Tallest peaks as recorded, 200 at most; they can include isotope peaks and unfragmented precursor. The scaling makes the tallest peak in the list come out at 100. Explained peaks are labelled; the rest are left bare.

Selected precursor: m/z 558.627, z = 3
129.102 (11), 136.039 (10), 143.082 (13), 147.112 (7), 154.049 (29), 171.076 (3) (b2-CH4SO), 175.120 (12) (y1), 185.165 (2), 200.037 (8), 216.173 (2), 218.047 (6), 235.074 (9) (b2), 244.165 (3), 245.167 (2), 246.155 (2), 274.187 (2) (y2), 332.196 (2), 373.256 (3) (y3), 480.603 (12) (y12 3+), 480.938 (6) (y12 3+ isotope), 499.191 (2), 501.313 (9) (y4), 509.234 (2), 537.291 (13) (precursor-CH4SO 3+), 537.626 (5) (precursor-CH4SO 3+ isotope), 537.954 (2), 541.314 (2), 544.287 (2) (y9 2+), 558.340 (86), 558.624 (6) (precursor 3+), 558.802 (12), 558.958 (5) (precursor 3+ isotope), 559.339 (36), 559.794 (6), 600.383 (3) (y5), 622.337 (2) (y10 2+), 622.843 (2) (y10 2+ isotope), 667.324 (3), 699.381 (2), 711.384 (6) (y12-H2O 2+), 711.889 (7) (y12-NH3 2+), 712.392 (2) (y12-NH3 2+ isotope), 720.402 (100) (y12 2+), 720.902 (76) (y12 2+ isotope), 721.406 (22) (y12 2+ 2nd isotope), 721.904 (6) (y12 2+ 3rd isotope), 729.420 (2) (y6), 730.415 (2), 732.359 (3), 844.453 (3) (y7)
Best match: SM[Oxidation]PVRKDDEVQVVR
P(correct): 99%
Order taken from the database: S1-M2, P3-V4, K6-D7

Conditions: Digestion protease: trypsin. Measured on Q Exactive HF.